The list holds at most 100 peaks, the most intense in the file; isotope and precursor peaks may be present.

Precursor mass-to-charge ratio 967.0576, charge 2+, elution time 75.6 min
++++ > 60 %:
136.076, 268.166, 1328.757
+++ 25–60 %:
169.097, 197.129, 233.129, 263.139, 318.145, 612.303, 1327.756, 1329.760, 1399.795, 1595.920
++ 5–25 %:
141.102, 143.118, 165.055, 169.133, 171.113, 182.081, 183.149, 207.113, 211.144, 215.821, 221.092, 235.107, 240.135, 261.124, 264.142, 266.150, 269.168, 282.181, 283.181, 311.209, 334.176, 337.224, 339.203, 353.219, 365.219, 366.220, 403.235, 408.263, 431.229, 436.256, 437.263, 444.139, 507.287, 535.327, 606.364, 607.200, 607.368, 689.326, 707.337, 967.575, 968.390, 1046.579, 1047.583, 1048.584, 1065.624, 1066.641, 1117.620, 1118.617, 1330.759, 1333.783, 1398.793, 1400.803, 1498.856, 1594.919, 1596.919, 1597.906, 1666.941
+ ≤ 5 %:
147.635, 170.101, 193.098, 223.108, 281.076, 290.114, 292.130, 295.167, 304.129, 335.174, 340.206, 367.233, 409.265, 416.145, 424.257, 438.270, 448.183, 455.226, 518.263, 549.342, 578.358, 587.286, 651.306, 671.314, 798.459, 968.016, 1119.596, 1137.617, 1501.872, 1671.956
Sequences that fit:
1. VAPAPVAPIAPFARAVAAPF: 0.99
Formula: C94H145N23O21
Precursor error: +1.1 ppm
Share of listed intensity explained: 30%
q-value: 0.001
Precursor neutral mass: 1932.101 Da
Fragment assignments: 268.166 b3 | 1327.756 y13 | 263.139 y2 | 436.256 b5 | 365.219 PAPV internal | 1046.579 y10 | 339.203 b4 | 240.135 APA internal | 282.181 API internal | 269.168 b3 isotope | 171.113 b2 | 143.118 a2 | 264.142 y2 isotope | 408.263 a5 | 353.219 APIA internal | 437.263 b5 isotope | 1398.793 y14 | 1594.919 y16 | 311.209 a4 | 266.150 PAP internal | 334.176 y3 | 535.327 b6 | 1117.620 y11 | 606.364 b7 | 366.220 PAPV internal isotope | 283.181 API internal isotope | 438.270 b5 2nd isotope | 409.265 a5 isotope | 549.342 PVAPIA internal | 340.206 b4 isotope

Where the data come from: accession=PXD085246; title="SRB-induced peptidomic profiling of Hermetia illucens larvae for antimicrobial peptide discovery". This sample is of Hermetia illucens origin. Conditions of this sample: material: whole larvae; time: fifth-instar larvae, 24 h after challenge; treatment: untreated control; extract: 8 M urea lysate, ultrafiltration filtrate (peptides). Data were acquired on peptides that had not been treated with a protease. The fragmentation method was HCD, and the measurements were made on Q Exactive HF-X.